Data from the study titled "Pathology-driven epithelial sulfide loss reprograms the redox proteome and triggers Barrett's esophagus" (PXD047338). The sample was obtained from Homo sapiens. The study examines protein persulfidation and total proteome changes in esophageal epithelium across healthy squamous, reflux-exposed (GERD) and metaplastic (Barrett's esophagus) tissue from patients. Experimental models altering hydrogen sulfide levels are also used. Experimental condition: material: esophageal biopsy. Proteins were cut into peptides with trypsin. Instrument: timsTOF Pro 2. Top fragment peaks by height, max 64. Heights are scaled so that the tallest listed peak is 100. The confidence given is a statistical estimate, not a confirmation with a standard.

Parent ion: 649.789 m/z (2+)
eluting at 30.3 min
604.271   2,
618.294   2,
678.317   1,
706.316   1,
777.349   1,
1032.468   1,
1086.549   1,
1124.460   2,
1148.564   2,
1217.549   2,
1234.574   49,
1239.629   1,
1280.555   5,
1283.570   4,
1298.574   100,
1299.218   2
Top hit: REQYEAM[+15.9949]AER - more likely than not, 70%; something else - less likely, 30%
Observed mass: 1297.563 Da
Annotated peaks:
* 678.317 = a5
* 706.316 = b5
* 777.349 = b6
* 1124.460 = b9
* 1298.574 = parent